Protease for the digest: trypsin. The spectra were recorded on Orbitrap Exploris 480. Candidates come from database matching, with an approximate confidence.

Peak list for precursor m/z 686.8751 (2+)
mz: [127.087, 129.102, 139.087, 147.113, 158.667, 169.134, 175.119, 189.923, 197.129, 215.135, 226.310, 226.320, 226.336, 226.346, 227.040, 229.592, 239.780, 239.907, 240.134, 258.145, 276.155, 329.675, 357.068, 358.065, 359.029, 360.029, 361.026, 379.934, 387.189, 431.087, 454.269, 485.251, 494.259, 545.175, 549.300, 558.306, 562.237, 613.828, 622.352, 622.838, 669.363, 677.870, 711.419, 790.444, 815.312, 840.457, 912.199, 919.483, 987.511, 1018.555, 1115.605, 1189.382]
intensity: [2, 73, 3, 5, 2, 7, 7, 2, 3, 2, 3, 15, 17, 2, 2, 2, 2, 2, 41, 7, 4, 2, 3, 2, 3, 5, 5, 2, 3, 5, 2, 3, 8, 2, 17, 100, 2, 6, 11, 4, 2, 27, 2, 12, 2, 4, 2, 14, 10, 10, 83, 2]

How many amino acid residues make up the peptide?
It contains 11 residues.

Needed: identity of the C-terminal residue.
Lysine, symbol K.

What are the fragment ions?
147.11 is y1 +K, 276.16 is y2 +E, 790.44 is y6, 919.48 is y7 +E, 1018.56 is y8 +V, 1115.61 is y9 +P, 558.31 is y9 2+, 622.35 is y10 2+ +K, 258.15 is b2 +EK, 454.27 is b4 +PV, 840.46 is b7 +ETR, 549.30 is b9 2+ +KE, 613.83 is b10 2+ +E, 129.10 is y1-H2O, 387.19 is y3-H2O, 240.13 is b2-H2O, 677.87 is prec-H2O 2+, 169.13 is internal-PV-CO, 197.13 is internal-PV, 711.42 is internal-PVETRK

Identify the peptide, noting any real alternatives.
EKPVETRKEEK - 0.99

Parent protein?
Tropomodulin-2 (Tmod2, P70566), residues 102 to 112.